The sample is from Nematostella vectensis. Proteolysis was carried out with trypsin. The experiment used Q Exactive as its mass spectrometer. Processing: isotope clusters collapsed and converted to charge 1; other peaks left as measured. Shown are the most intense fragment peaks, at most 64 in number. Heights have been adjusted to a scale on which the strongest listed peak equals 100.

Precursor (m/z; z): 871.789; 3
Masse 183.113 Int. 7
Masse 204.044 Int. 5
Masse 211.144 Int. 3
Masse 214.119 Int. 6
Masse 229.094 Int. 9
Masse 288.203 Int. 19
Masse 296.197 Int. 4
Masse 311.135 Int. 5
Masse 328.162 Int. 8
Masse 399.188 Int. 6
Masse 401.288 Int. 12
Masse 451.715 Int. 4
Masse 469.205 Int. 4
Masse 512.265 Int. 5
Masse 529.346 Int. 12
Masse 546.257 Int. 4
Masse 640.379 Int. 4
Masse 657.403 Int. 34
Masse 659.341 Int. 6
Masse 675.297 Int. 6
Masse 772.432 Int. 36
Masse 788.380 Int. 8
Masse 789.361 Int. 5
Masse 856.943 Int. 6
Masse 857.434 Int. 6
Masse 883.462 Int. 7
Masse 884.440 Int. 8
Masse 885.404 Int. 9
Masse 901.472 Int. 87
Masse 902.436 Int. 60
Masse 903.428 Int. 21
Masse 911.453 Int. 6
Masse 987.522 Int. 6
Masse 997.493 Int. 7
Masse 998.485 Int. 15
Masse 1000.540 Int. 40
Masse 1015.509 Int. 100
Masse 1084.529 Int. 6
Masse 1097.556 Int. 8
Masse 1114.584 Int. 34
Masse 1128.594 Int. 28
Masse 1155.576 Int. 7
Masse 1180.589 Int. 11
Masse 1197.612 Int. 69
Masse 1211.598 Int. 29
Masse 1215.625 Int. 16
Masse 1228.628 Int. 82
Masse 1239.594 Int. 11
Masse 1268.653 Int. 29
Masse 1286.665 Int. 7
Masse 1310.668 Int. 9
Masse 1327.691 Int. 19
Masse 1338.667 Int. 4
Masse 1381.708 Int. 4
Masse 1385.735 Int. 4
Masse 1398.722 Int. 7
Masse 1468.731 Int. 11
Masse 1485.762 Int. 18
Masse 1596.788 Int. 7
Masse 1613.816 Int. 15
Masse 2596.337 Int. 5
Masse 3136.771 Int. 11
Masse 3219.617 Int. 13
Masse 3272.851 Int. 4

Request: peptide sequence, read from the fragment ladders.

Charge 3+ and m/z 871.789 put the neutral mass of the precursor at 2612.345 Da.

y series, C-terminal end first, starting from the mass of water plus a proton (19.018):
y2 288.203: +269.185 = a gap (could be L/I + R, in either order)
y3 401.288: +113.085 = L/I
y4 529.346: +128.058 = Q
y5 657.403: +128.057 = Q
y6 772.432: +115.029 = D
y7 901.472: +129.040 = E
y8 1000.540: +99.068 = V
y9 1114.584: +114.044 = N
y10 1228.628: +114.044 = N
y11 1327.691: +99.063 = V
y12 1398.722: +71.031 = A
y13 1485.762: +87.040 = S
Taking the last y ion from MH+ leaves 1127.59 = an unresolved gap

We read the b series from the N-terminus, starting from a proton (1.007):
b2 211.144: +210.137 = a gap (could be L/I + P, in either order)
b? 512.265: +301.121 = a gap (could be D + W, in either order)
b? 659.341: +147.076 = F
b? 788.380: +129.039 = E
b? 1015.509: +227.129 = a gap (could be A + R, or L/I + N, or Q + V, in either order)
b? 1128.594: +113.085 = L/I
b? 1215.625: +87.031 = S
b? 1286.665: +71.040 = A
b? 1385.735: +99.070 = V
b? 1613.816: +228.081 = a gap (could be M + P, or N + N, in either order)

From these steps alone: [210.137][301.121]FE[227.129]LSAVNNVEDQQL[269.185]. Mass does not tell L from I, so L stands for either.

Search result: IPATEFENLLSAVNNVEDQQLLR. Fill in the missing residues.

210.137 Da is IP, whose residues add up to 210.137.
301.121 Da is ATE, whose residues add up to 301.127.
227.129 Da is NL, whose residues add up to 227.127.
269.185 Da is LR, whose residues add up to 269.185.
Peptide mass: 2612.345 Da (calculated).

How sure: 99%
Peaks accounted for: 288.20 [y2], 401.29 [y3], 529.35 [y4], 657.40 [y5], 772.43 [y6], 901.47 [y7], 1000.54 [y8], 1114.58 [y9], 1228.63 [y10], 1327.69 [y11], 1398.72 [y12], 1485.76 [y13], 211.14 [b2], 512.27 [b5], 659.34 [b6], 788.38 [b7], 1015.51 [b9], 1128.59 [b10], 1215.63 [b11], 1286.67 [b12], 1385.74 [b13], 1613.82 [b15], 640.38 [y5-NH3], 883.46 [y7-H2O], 884.44 [y7-NH3], 1097.56 [y9-NH3], 1211.60 [y10-NH3], 1310.67 [y11-NH3], 1381.71 [y12-NH3], 1468.73 [y13-NH3], 885.40 [b8-NH3], 997.49 [b9-H2O], 998.49 [b9-NH3], 1197.61 [b11-H2O], 1268.65 [b12-H2O], 1596.79 [b15-NH3], 214.12 [VN internal], 229.09 [NN internal], 328.16 [VNN internal], 399.19 [PATE internal], 546.26 [PATEF internal], 675.30 [PATEFE internal]